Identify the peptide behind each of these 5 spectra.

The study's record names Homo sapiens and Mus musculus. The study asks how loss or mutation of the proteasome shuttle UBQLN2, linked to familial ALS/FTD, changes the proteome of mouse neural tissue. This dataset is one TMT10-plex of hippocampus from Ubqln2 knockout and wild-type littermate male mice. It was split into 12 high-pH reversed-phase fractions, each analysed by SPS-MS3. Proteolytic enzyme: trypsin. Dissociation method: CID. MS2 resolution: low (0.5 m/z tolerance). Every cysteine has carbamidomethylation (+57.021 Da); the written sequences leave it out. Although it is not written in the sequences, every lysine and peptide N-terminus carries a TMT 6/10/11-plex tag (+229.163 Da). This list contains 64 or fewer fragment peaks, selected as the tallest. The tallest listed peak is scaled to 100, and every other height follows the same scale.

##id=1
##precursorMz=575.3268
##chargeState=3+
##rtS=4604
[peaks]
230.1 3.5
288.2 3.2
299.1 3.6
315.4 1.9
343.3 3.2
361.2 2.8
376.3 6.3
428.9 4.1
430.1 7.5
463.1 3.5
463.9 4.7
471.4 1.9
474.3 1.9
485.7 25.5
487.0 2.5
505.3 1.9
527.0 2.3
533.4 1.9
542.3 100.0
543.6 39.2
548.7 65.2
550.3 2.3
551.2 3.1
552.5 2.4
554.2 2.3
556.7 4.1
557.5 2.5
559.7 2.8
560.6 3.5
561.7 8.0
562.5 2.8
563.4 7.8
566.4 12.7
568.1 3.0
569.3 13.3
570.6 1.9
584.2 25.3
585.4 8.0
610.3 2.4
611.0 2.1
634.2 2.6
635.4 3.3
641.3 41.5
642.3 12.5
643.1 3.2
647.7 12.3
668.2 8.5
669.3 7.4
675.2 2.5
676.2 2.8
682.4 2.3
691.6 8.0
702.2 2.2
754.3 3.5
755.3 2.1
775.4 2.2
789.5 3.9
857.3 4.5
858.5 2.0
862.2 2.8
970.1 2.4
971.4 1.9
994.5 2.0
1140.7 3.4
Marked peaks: 430.1 y4 | 487.0 y5 +G | 584.2 y6 +P | 641.3 y7 +G | 754.3 y8 +L | 857.3 b8 | 485.7 b9(2+) +L | 542.3 b10(2+) +L | 1140.7 b11 +G | 647.7 b13(2+) +PG | 691.6 b14(2+) +S | 775.4 b16(2+) +PA | 566.4 y6-18 | 569.3 p-18(3+) | 585.4 y6+i | 642.3 y7+i | 755.3 y8+i
Possible sequences:
- SGAVQGAGLLGPGSPAR, confident, 99%
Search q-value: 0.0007
Measured neutral mass: 1722.959 Da

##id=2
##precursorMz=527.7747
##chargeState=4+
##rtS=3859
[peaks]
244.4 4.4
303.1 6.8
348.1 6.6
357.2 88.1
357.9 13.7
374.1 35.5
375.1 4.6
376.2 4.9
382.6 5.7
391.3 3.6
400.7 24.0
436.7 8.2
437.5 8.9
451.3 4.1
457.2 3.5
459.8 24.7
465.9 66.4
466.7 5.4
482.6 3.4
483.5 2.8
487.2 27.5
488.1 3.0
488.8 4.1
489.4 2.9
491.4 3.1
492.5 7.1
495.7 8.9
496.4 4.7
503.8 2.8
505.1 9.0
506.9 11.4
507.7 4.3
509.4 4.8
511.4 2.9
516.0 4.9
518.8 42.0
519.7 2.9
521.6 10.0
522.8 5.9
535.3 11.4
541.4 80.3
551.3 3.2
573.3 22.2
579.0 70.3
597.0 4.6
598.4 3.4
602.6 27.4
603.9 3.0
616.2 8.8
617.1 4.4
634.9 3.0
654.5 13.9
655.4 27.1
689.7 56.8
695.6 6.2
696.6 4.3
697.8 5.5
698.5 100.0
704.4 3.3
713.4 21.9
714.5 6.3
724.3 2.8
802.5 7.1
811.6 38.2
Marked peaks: 303.1 y2 +QR | 374.1 y3 +A | 487.2 y4 +L | 616.2 y5 +E | 713.4 y6 +P | 400.7 y7(2+) +S | 573.3 b7(2+) | 698.5 b9(2+) +YS | 465.9 b9(3+) | 811.6 b11(2+) +PE | 541.4 b11(3+) | 579.0 b12(3+) +L | 602.6 b13(3+) +A | 357.2 y6(2+) or y3-17 | 375.1 y3+i | 488.1 y4+i | 617.1 y5+i | 714.5 y6+i
Possible sequences:
- RRDEDMLYSPELAQR, confident, 99%
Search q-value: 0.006
Measured neutral mass: 2107.070 Da

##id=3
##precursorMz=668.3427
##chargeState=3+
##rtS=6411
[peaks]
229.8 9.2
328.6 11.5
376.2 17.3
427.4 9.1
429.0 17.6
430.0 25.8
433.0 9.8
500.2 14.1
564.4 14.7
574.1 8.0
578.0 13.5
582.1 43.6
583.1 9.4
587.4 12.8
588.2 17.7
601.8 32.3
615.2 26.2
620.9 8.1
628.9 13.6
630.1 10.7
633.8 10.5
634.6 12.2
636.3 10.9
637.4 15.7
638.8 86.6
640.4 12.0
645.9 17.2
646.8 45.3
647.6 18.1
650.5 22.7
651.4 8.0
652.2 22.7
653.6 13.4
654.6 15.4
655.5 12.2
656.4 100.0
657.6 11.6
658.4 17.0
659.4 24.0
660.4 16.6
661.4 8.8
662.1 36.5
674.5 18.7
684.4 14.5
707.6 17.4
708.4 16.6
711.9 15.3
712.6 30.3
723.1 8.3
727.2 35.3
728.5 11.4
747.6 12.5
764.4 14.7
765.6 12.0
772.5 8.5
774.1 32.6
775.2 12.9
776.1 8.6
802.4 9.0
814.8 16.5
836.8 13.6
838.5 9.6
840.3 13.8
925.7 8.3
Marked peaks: 430.0 y4 | 656.4 y6 +PE | 727.2 y7 +A | 840.3 y8 +L | 615.2 y11(2+) +PEY | 582.1 b8(2+) | 638.8 b9(2+) +L | 674.5 b10(2+) +A | 836.8 b13(2+) +PEV | 574.1 b8-17(2+) | 774.1 b5 or y14(2+) | 662.1 p-18(3+)
Possible sequences:
- EPCGTPEYLAPEVVGR, probable, 90%
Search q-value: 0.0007
Measured neutral mass: 2002.006 Da

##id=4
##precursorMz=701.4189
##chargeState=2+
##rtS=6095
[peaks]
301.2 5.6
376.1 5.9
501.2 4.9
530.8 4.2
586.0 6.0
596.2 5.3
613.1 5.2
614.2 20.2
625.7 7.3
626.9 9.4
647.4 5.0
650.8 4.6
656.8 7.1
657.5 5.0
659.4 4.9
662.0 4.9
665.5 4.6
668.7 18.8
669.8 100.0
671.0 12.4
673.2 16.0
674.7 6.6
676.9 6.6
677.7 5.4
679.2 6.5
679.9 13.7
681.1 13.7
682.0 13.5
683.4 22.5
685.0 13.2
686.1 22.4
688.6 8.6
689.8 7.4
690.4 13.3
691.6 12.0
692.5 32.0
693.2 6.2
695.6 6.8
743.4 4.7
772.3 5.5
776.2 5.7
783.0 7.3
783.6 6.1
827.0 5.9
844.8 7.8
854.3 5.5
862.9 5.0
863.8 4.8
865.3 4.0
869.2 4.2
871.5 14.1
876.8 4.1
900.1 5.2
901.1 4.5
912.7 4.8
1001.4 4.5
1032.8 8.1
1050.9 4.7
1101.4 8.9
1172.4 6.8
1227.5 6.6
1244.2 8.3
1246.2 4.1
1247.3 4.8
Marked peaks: 743.4 y6 | 871.5 y7 +Q | 1101.4 y9 +TE | 301.2 b1 +A | 659.4 b4 +TEQ | 772.3 b5 +L | 1001.4 b7 +QT | 692.5 p-18(2+)
Possible sequences:
- ATEQLQTILR, probable, 90%
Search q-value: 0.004
Measured neutral mass: 1400.823 Da

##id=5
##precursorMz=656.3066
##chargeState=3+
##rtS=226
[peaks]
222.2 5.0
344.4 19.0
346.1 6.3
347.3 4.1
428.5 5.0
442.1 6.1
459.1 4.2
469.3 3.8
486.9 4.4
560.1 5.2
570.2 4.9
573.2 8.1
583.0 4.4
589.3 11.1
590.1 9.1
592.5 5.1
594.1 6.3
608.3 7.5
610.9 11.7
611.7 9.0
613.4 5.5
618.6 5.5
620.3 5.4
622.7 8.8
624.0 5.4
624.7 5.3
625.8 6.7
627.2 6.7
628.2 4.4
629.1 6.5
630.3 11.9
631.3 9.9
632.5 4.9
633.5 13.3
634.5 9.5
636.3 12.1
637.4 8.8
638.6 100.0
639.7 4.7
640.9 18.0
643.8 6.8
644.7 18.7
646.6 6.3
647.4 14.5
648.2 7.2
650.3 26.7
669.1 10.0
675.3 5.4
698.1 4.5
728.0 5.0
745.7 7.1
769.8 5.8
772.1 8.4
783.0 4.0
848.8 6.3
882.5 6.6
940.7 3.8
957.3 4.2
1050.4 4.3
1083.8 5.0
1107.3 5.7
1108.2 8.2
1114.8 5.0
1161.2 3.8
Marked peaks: 459.1 y14(2+) | 573.2 y18(2+) | 630.3 y20(2+) +GG | 344.4 b1 +N | 669.1 b17(2+) | 783.0 b21(2+) | 613.4 y9-18
Possible sequences:
- NPPGGGGGGGGGGGGGGGGGGGGGGR, probable, 90%
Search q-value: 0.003
Measured neutral mass: 1965.898 Da